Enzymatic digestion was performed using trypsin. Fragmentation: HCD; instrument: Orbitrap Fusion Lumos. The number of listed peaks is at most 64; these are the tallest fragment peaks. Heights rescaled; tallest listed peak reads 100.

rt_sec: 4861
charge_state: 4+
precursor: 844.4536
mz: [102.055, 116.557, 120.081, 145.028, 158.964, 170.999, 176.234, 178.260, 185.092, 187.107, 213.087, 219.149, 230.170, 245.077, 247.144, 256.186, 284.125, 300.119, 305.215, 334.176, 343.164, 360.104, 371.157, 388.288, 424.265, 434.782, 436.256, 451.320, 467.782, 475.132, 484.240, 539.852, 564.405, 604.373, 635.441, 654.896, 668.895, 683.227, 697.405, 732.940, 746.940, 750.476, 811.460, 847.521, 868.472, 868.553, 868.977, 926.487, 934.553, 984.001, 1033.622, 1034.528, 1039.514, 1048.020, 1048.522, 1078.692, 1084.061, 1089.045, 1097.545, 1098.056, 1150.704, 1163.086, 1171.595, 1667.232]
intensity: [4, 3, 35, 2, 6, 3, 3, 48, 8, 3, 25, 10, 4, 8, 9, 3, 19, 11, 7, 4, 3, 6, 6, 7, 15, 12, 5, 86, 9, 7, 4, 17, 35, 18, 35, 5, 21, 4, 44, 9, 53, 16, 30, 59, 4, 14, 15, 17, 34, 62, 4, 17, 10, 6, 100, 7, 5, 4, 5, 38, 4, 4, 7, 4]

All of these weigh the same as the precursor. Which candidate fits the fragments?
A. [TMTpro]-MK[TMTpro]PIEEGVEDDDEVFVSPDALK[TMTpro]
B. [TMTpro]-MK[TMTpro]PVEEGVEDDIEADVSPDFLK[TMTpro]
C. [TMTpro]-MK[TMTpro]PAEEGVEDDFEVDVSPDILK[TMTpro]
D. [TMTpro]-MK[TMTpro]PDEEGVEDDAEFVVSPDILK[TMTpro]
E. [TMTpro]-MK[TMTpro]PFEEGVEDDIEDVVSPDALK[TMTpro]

A: [TMTpro]-MK[TMTpro]PIEEGVEDDDEVFVSPDALK[TMTpro].

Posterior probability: 99%
Fragment matches: b13²⁺ 1048.522, y1 451.320, b12²⁺ 984.001, y5 847.521, b8²⁺ 746.940, b7²⁺ 697.405, b14²⁺ 1098.056, y2 564.405, y3 635.441, Imm-F 120.081, y6 934.553, b9²⁺ 811.460, internal-PD 213.087, b6²⁺ 668.895, internal-PDA 284.125, b5²⁺ 604.373, b4²⁺ 539.852, b11²⁺ 926.487, y4 750.476, y5²⁺ 424.265, b10²⁺ 868.977, b2 868.553, b2²⁺ 434.782, internal-SPD 300.119, internal-VF-CO 219.149, b13-H2O²⁺ 1039.514, internal-VF 247.144, y6²⁺ 467.782, internal-SP 185.092, internal-ED 245.077, b15²⁺ 1171.595, b4 1078.692, internal-EDDD 475.132, whole tag 305.215, internal-SPDA 371.157, internal-EDD 360.104, b1 436.256, y7 1033.622, internal-FVS 334.176, b14-H2O²⁺ 1089.045, b15-NH3²⁺ 1163.086, Imm-E 102.055, internal-VS 187.107